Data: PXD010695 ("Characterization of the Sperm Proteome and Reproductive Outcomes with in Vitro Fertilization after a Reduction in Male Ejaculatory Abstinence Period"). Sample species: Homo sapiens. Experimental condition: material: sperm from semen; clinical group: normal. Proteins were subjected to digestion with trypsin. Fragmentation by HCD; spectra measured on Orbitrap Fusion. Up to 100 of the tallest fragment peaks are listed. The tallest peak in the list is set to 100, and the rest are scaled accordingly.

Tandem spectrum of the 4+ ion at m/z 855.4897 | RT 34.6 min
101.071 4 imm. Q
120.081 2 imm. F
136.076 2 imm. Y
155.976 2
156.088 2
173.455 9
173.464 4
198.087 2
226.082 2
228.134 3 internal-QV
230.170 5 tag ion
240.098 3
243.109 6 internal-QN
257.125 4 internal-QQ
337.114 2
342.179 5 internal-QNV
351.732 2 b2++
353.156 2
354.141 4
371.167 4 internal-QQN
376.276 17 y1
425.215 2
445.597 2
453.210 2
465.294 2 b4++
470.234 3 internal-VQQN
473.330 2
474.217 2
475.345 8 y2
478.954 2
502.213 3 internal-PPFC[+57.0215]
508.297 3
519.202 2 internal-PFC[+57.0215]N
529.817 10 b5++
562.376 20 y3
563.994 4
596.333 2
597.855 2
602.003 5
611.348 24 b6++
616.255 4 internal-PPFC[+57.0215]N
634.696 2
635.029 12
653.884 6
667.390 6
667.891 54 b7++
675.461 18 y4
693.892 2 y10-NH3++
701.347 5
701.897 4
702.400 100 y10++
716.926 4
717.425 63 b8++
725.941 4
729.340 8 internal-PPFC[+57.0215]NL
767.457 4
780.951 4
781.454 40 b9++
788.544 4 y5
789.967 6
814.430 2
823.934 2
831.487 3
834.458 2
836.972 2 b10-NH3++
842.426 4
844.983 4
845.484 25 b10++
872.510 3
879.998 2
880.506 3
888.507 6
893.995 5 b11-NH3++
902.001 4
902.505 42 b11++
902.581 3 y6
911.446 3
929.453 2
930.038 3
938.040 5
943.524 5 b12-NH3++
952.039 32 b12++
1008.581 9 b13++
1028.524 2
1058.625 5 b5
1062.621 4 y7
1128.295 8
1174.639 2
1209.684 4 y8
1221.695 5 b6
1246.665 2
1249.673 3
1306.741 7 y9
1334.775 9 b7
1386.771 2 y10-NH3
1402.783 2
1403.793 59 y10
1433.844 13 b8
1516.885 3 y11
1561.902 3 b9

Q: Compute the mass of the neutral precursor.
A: Result 3417.930 Da; calc: (m/z − 1.00728) × 4.

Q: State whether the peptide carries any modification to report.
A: Yes, modified as follows: a TMT 6/10/11-plex tag on the N-terminus, a TMT 6/10/11-plex tag on K1, carbamidomethylation on C17 and a TMT 6/10/11-plex tag on K23.

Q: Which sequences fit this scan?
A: [+229.1629]-K[+229.1629]DQVEYLVQQNVIPPFC[+57.0215]NLLSVK[+229.1629] (firm, 99%)

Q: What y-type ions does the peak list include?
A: y1, y2, y3, y4, y5, y6, y7, y8, y9, y10 and y11.